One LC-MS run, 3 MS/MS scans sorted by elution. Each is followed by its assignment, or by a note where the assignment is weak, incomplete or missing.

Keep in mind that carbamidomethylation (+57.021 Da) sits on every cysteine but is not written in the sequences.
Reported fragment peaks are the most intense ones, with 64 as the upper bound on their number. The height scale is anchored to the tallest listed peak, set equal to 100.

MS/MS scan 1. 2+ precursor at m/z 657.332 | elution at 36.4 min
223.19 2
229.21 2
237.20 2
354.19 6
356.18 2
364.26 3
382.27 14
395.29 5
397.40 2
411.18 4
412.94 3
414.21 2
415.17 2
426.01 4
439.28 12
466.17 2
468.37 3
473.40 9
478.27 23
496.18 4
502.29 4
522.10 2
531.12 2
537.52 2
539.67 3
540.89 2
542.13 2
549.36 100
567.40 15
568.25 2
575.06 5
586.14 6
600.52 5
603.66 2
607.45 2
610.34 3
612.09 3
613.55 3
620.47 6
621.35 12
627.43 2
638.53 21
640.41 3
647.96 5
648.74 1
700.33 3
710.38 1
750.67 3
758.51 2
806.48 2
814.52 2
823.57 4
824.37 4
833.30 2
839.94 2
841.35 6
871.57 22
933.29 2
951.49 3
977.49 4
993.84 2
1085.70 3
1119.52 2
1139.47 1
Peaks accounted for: nothing assigned
Candidate sequences: none found

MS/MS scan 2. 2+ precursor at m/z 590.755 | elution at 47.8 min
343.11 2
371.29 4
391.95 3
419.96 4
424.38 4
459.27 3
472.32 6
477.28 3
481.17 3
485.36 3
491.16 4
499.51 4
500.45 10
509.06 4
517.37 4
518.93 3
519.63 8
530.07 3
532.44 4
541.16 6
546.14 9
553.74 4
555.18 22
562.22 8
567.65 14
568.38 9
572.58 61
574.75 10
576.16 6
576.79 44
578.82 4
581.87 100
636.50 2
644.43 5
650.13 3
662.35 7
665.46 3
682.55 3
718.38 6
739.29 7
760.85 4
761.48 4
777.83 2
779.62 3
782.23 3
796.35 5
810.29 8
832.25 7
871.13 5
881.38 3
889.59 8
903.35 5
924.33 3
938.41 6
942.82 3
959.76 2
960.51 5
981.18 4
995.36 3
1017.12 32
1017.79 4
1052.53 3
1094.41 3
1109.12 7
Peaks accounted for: nothing assigned
Candidate sequences: unassigned

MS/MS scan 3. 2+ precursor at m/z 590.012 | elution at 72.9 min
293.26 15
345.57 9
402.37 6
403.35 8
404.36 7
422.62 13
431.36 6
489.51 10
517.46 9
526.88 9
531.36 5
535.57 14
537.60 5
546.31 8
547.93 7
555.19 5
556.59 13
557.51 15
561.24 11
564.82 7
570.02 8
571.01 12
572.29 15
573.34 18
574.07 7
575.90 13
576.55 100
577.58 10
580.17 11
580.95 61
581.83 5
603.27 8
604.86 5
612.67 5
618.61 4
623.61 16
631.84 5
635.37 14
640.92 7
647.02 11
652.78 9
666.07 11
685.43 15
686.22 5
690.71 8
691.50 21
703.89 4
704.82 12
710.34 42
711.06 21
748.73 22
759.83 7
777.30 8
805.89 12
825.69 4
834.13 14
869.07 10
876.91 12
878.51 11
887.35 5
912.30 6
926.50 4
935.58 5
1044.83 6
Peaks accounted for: nothing assigned
Candidate sequences: none found

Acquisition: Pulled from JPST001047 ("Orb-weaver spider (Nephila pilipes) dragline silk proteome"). This one is from Nephila pilipes. Dragline silk proteins analysed by LC-MS/MS on an LTQ Orbitrap. Experimental condition: material: dragline silk. The peptides come from proteins digested with trypsin. The instrument was LTQ Orbitrap. The fragment scans are low resolution (about ±0.5 m/z).